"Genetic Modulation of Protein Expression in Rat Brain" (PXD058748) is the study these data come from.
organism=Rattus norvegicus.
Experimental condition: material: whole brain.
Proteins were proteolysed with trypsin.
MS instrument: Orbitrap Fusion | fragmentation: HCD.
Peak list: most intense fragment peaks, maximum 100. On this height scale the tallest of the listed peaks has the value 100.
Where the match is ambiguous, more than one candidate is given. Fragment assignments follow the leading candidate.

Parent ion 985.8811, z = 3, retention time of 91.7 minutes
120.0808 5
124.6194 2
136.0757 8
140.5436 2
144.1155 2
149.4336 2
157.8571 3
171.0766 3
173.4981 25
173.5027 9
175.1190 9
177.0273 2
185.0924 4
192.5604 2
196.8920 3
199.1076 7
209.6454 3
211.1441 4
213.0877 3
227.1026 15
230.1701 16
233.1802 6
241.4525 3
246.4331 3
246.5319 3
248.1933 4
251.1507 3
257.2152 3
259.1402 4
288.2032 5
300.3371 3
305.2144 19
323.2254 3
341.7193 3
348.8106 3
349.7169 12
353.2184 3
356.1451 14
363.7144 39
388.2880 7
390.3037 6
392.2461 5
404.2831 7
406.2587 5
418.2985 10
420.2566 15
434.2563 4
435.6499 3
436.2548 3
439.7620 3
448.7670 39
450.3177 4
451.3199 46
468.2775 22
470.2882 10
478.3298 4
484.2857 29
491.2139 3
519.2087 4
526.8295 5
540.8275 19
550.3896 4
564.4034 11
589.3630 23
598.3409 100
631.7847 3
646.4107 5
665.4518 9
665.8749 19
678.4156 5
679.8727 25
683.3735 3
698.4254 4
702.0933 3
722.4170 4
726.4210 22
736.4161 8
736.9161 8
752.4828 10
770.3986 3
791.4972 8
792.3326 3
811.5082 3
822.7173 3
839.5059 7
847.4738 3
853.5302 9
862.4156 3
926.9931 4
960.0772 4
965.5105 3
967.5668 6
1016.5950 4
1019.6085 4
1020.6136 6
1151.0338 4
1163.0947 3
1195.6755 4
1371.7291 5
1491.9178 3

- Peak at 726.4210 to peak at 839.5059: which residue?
  A residue mass of 113.0841, that of leucine or isoleucine (L/I), matches the observed gap of 113.0849.

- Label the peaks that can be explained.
  598.3409 is b_9(2+); 451.3199 is y_1; 448.7670 is b_6(2+); 363.7144 is b_4(2+); 484.2857 is b_7(2+); 679.8727 is b_10(2+); 589.3630 is b_3; 726.4210 is b_4; 305.2144 is cleaved tag; 540.8275 is b_8(2+); 420.2566 is b_5(2+); 227.1026 is internal-PE; 356.1451 is internal-PEE; 564.4034 is y_2; 752.4828 is y_4; 665.4518 is y_3; 853.5302 is y_5; 736.9161 is b_11(2+) M+1; 136.0757 is Imm-Y; 736.4161 is b_11(2+); 404.2831 is b_1; 199.1076 is internal-PE-28; 839.5059 is b_5; 967.5668 is b_7; 1371.7291 is y_9; 698.4254 is a_4; 1195.6755 is b_9; 1016.5950 is y_6; 211.1441 is internal-LP; 519.2087 is internal-PEEY; 811.5082 is a_5; 251.1507 is internal-HL; 439.7620 is b_6-18(2+)

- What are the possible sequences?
  [+304.2071]-VGQHLGALDYLLPEEYTSTLK[+304.2071] [secure, 99%]